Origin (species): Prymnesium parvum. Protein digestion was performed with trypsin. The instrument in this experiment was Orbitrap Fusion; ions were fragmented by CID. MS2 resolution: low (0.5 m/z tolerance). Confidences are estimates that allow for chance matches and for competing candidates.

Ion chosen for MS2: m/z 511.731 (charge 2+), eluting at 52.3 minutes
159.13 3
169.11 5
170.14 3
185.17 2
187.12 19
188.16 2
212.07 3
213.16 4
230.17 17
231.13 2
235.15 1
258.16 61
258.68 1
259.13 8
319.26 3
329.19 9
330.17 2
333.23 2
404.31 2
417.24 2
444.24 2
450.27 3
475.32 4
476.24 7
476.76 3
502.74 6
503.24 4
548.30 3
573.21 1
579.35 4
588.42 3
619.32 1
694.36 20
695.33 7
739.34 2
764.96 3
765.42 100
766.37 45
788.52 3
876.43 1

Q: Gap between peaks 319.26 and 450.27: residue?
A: The step is 131.01; methionine (M) has residue mass 131.04 and matches it.

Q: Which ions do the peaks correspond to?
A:
319.26 → y3
450.27 → y4
579.35 → y5
694.36 → y6
765.42 → y7
476.24 → y8²⁺
258.16 → b2
329.19 → b3
444.24 → b4
876.43 → b8
230.17 → a2
502.74 → prec-H2O²⁺
159.13 → W immonium
695.33 → y6 isotope
766.37 → y7 isotope

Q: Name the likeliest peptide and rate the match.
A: AWADEMTAK
Estimated probability: 99%